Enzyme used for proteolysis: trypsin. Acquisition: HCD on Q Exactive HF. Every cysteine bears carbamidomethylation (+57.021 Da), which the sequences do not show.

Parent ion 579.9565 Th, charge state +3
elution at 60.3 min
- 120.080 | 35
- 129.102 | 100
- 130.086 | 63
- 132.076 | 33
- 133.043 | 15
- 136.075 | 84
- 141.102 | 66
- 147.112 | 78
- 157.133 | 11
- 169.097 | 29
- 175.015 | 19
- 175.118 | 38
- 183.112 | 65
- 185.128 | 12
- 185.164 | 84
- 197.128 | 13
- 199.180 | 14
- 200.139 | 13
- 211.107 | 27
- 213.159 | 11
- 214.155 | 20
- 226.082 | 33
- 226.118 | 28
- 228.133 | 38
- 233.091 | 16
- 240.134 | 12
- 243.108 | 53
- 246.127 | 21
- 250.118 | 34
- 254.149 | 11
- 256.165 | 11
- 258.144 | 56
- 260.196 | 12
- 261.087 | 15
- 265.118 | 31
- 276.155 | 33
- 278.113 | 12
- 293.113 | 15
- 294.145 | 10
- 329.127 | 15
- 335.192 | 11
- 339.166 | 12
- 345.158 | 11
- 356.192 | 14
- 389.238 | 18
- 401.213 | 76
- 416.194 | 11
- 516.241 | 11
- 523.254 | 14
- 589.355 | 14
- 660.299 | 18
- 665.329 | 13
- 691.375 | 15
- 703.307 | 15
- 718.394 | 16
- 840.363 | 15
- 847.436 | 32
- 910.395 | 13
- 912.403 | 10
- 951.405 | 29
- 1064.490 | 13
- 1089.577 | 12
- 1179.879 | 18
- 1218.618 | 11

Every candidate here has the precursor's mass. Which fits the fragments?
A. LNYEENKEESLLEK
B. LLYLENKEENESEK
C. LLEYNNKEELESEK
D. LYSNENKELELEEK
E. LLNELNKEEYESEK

Which one? A, LNYEENKEESLLEK. Matched fragment ions of the b and y series: 9 for A, 2 for B, 2 for C, 2 for D and 2 for E.

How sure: 99%
Peak labels: 129.102 (y1-H2O) | 130.086 (y1-NH3) | 136.075 (imm. Y) | 147.112 (y1) | 200.139 (a2) | 211.107 (b2-NH3) | 228.133 (b2) | 258.144 (y2-H2O) | 276.155 (y2) | 389.238 (y3) | 589.355 (y5) | 665.329 (y11-H2O^2) | 718.394 (y6) | 847.436 (y7) | 1089.577 (y9) | 1218.618 (y10)